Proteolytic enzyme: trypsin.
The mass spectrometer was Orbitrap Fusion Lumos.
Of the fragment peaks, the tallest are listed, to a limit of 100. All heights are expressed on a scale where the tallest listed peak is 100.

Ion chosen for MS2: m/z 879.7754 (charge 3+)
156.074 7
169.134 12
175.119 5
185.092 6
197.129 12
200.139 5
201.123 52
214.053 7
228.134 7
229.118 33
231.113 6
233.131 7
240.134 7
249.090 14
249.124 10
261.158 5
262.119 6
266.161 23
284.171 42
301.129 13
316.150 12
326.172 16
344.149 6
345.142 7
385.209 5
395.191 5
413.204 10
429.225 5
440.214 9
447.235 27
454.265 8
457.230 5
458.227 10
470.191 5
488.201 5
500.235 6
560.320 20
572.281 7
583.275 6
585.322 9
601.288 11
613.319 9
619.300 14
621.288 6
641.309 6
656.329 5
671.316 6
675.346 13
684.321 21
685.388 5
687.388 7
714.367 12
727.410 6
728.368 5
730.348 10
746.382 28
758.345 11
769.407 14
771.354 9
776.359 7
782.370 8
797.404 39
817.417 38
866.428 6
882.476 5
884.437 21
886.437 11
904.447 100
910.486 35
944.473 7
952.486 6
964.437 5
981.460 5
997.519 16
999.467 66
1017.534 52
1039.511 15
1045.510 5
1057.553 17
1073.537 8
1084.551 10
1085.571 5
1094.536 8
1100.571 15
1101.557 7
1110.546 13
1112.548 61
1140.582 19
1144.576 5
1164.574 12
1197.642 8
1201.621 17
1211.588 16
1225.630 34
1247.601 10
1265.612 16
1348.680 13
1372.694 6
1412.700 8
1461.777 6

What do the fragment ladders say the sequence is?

The precursor m/z of 879.7754 at charge 3+ translates to a neutral mass of 2636.304 Da.

y ladder as read from the C-terminus, with water plus a proton (19.018) as the base:
y2 284.171: +265.153 = tentatively H + K, order unknown
y3 447.235: +163.064 = Y
y4 560.320: +113.085 = L/I
y5 675.346: +115.026 = D
y6 746.382: +71.036 = A
y7 817.417: +71.035 = A
y8 904.447: +87.030 = S
y9 1017.534: +113.087 = L/I
y10 1164.574: +147.040 = M(+15.99)
y11 1265.612: +101.038 = T
From the final y ion to the whole peptide (MH+): 1371.70 = a gap, left open

Starting from a proton (1.007), the b series reads from the N-terminus:
b2 229.118: +228.111 = tentatively D + L/I, or E + V, or M + P, order unknown
b3 316.150: +87.032 = S
b4 413.204: +97.054 = P
b6 641.309: +228.105 = tentatively D + L/I, or E + V, or M + P, or N + N, order unknown
b7 769.407: +128.098 = K
b8 884.437: +115.030 = D
b9 999.467: +115.030 = D
b10 1112.548: +113.081 = L/I
b11 1225.630: +113.082 = L/I
b12 1372.694: +147.064 = F

What the steps support is (228.111 Da)SP(228.105 Da)KDDLLFTM(+15.99)LSAADLY(265.153 Da); they leave the rest open. Mass does not tell L from I, so L stands for either.

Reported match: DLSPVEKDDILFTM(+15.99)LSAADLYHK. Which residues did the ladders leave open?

228.111 = DL (calculated 228.111)
228.105 = VE (calculated 228.111)
265.153 = HK (calculated 265.154)
Peptide mass: 2636.304 Da (calculated).

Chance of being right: 0.99
Identified fragments: PV-CO internal 169.134; SP internal 185.092; PV internal 197.129; a2 201.123; b2 229.118; FT-H2O internal 231.113; TM(+15.99) internal 249.090; FT internal 249.124; LF internal 261.158; y2-H2O 266.161; y2 284.171; YH internal 301.129; b3 316.150; PVE internal 326.172; SAAD internal 345.142; b7^2 385.209; b4-H2O 395.191; b4 413.204; y3-H2O 429.225; y3 447.235; PVEK internal 454.265; DDIL internal 457.230; EKDD internal 488.201; b9^2 500.235; y4 560.320; b11^2 613.319; b6 641.309; y5 675.346; PVEKDD internal 684.321; y6-H2O 728.368; y6 746.382; b7 769.407; y7 817.417; b8-H2O 866.428; b8 884.437; y8-H2O 886.437; y8 904.447; b9-H2O 981.460; b9 999.467; y9 1017.534; b19^2 1039.511; a10 1084.551; b10-H2O 1094.536; y10-CH4SO 1100.571; b10 1112.548; y10 1164.574; a11 1197.642; y11-CH4SO 1201.621; b11 1225.630; y11-H2O 1247.601; y11 1265.612; b12 1372.694; y12 1412.700; y13-CH4SO 1461.777